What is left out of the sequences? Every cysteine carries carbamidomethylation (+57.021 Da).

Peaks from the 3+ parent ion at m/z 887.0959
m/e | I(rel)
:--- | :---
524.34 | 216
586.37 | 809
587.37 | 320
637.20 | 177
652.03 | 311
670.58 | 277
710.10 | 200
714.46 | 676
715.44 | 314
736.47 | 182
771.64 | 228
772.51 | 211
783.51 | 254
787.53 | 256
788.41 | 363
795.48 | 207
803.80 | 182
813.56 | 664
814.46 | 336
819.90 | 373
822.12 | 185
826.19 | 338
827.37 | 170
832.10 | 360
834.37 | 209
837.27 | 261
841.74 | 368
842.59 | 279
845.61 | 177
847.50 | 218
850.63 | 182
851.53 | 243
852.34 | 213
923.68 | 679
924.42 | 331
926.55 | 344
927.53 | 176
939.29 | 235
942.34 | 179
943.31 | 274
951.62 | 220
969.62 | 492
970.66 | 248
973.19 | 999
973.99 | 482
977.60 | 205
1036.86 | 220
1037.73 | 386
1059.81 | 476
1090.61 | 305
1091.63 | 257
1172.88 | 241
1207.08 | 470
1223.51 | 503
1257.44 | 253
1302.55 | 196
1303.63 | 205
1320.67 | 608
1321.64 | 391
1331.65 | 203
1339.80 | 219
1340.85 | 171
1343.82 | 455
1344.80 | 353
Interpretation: DGNNDAQEVYTLPSSVVSSTAYLTK - fairly high, 90%
PTMs: none; Calculated mass: 2658.2661 Da; Precursor mass error: -0.1 ppm; Matched intensity: 29%; Backbone bonds with an ion: 7 of 24; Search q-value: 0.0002; Order taken from the database: D1-Q7, E8-V9, Y10-L12, P13-V16, V17-S18, S19-A21, Y22-T24
Peak annotations: 524.34 -> y4, 783.51 -> y7, 969.62 -> y9, 1339.80 -> y13, 670.58 -> y13²⁺, 973.19 -> y18²⁺, 943.31 -> b9, 1320.67 -> b12, 939.29 -> b18²⁺, 1257.44 -> b24²⁺, 951.62 -> y9-H2O, 652.03 -> b12-H2O²⁺, 787.53 -> b15-H2O²⁺, 1059.81 -> b21-H2O²⁺, 970.66 -> y9 isotope, 1321.64 -> b12 isotope, 1340.85 -> y13 isotope

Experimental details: Sample: Saccharomyces cerevisiae. Protease: trypsin. MS2 spectra: CID, acquired on LTQ Orbitrap Velos. Fragment masses are of low resolution, good to about 0.5 m/z.